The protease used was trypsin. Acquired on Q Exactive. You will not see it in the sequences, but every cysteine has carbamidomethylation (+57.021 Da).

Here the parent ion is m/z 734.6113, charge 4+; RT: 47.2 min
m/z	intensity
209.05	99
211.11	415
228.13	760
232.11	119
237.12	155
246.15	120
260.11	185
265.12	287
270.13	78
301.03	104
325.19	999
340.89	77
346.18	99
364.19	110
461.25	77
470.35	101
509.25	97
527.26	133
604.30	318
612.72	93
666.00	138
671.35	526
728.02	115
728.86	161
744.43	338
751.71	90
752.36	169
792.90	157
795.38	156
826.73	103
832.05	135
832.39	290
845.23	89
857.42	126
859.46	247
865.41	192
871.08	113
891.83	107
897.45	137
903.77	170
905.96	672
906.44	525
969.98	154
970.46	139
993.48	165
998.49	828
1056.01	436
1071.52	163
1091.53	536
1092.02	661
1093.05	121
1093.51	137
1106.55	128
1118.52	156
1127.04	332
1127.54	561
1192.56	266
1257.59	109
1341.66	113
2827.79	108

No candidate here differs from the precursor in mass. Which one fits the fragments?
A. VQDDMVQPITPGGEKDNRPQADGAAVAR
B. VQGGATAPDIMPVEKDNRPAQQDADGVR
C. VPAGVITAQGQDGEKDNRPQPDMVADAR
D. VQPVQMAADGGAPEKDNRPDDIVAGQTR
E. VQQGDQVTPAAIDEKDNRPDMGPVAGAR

The answer is D.

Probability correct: 0.99
Fragment assignments: b2-NH3 at 211.11 | b2 at 228.13 | internal QM-CO at 232.11 | internal QM at 260.11 | b3 at 325.19 | y4 at 461.25 | y10-H2O(2+) at 527.26 | y16(3+) at 604.30 | y19(3+) at 666.00 | y12(2+) at 671.35 | y21(3+) at 728.02 | y13(2+) at 728.86 | y7 at 744.43 | y22(3+) at 751.71 | y14(2+) at 792.90 | y23(3+) at 795.38 | y15(2+) at 857.42 | y8 at 859.46 | y25(3+) at 871.08 | y16-NH3(2+) at 897.45 | y16(2+) at 905.96 | y18(2+) at 969.98 | y19(2+) at 998.49 | y20(2+) at 1056.01 | y21(2+) at 1091.53 | y22-NH3(2+) at 1118.52 | y22(2+) at 1127.04 | y22(2+) isotope at 1127.54 | y23(2+) at 1192.56 | b25-H2O(2+) at 1257.59 | y12 at 1341.66